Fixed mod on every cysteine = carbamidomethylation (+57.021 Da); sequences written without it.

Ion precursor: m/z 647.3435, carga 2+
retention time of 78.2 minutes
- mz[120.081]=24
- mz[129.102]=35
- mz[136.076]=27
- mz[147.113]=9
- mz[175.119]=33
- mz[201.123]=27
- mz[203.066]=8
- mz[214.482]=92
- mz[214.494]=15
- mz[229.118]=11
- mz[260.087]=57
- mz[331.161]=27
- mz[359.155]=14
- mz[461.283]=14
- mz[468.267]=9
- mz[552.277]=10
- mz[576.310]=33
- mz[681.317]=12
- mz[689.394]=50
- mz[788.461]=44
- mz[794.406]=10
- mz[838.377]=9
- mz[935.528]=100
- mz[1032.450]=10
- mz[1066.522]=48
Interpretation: SDGVFVLDASKR [0.99]
PTMs: none; Monoisotopic mass: 1292.6725 Da; Mass error: -0.0 ppm; Matched intensity: 62%; Bond coverage: 8 of 11; Order taken from the database: S1-D2, A9-K11
Annotation:
- mz[120.081]=24 (imm F)
- mz[129.102]=35 (?)
- mz[136.076]=27 (?)
- mz[147.113]=9 (?)
- mz[175.119]=33 (y1)
- mz[201.123]=27 (int LD-CO)
- mz[203.066]=8 (b2)
- mz[214.482]=92 (?)
- mz[214.494]=15 (?)
- mz[229.118]=11 (int LD)
- mz[260.087]=57 (b3)
- mz[331.161]=27 (a4)
- mz[359.155]=14 (b4)
- mz[461.283]=14 (y4)
- mz[468.267]=9 (y8^2+)
- mz[552.277]=10 (?)
- mz[576.310]=33 (y5)
- mz[681.317]=12 (?)
- mz[689.394]=50 (y6)
- mz[788.461]=44 (y7)
- mz[794.406]=10 (?)
- mz[838.377]=9 (?)
- mz[935.528]=100 (y8)
- mz[1032.450]=10 (?)
- mz[1066.522]=48 (?)

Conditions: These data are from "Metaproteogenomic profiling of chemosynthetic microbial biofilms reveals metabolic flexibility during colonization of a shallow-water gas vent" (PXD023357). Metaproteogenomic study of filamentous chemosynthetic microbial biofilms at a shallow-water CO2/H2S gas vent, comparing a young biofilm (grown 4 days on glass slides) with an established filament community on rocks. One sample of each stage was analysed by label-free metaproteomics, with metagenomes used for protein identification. The sample: organism: microbial mat metagenome (Epsilon- and Gammaproteobacteria); material: filamentous microbial biofilm; setting: shallow-water marine gas vent, about 3 m depth; extract: total protein, Laemmli buffer and urea, in-gel trypsin digest; method: label-free nanoLC-MS/MS, C18, Q Exactive HF, data-dependent acquisition. Proteolytic enzyme: trypsin.